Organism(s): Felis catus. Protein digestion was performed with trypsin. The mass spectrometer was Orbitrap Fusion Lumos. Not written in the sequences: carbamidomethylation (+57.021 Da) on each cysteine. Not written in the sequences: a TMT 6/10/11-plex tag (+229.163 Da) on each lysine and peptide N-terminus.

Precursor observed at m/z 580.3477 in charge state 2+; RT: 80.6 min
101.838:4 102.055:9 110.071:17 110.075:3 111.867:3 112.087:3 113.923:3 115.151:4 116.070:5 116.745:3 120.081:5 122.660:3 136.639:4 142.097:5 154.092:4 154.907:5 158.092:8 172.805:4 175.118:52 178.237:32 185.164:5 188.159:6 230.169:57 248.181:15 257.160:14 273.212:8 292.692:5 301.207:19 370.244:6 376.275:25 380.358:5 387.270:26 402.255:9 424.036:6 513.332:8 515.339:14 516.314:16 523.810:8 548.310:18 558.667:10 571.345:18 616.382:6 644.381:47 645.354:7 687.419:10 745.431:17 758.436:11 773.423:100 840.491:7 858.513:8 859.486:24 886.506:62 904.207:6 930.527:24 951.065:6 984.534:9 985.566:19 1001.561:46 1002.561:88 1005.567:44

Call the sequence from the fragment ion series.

Precursor m/z 580.3477, charge 2+, neutral mass 1158.681 Da.

With water plus a proton (19.018) as the starting point, the y ladder from the C-terminus reads:
y1 175.118: +156.100 = R
y3 387.270: +212.152 = possibly L/I + V
y4 516.314: +129.044 = E
y5 645.354: +129.040 = E
y6 758.436: +113.082 = L/I
y7 859.486: +101.050 = T
MH+ - last y ion: 300.20 = A with the terminal +229.16

b fragments, read from the N-terminus, starting with one proton (1.007):
b1 301.207: +300.200 = A with the terminal +229.16
b2 402.255: +101.048 = T
b3 515.339: +113.084 = L/I
b4 644.381: +129.042 = E
b5 773.423: +129.042 = E
b6 886.506: +113.083 = L/I
b7 985.566: +99.060 = V
What is left from the last b ion to MH+ less water: 156.11 = R

Record: peptide ATLEELVR, matched; mass 1158.681 Da, calculated. These steps cannot tell L from I.

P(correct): 99%
Matched peaks: 175.118 -> y1; 387.270 -> y3; 516.314 -> y4; 645.354 -> y5; 758.436 -> y6; 859.486 -> y7; 301.207 -> b1; 402.255 -> b2; 515.339 -> b3; 644.381 -> b4; 773.423 -> b5; 886.506 -> b6; 985.566 -> b7; 158.092 -> y1-NH3; 257.160 -> y2-NH3; 370.244 -> y3-NH3; 273.212 -> a1; 616.382 -> a4; 745.431 -> a5; 858.513 -> a6; 571.345 -> p-H2O++; 102.055 -> imm(E); 112.087 -> imm(R-NH3); 230.169 -> tag ion